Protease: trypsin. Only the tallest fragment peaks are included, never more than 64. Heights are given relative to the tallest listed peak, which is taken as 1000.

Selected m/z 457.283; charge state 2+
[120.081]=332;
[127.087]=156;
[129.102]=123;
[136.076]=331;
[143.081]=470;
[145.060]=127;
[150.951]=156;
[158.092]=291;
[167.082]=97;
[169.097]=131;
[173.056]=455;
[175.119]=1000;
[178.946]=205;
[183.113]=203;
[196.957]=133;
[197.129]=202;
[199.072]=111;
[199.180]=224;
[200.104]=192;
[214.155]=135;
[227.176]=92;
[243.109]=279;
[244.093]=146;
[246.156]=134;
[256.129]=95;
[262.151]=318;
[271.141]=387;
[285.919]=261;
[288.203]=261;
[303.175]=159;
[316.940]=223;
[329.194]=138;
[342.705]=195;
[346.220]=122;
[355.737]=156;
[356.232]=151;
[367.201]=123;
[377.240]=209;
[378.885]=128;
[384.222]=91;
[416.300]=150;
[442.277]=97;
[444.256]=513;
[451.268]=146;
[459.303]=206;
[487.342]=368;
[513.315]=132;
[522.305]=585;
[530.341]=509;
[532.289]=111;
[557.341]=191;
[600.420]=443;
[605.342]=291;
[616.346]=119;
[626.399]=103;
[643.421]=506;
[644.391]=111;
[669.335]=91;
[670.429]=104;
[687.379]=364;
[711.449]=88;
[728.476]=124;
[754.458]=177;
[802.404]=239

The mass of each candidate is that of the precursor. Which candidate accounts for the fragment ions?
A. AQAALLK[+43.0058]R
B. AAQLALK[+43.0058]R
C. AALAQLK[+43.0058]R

Option B.

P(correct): 90%
Explained peaks: y1 = 175.119, y2 = 346.220, y3 = 459.303, y4 = 530.341, y5 = 643.421, b2 = 143.081, b3 = 271.141, b4 = 384.222, y1-NH3 = 158.092, y2-NH3 = 329.194, y3-NH3 = 442.277, y4-NH3 = 513.315, y5-NH3 = 626.399, y6-NH3 = 754.458, b4-NH3 = 367.201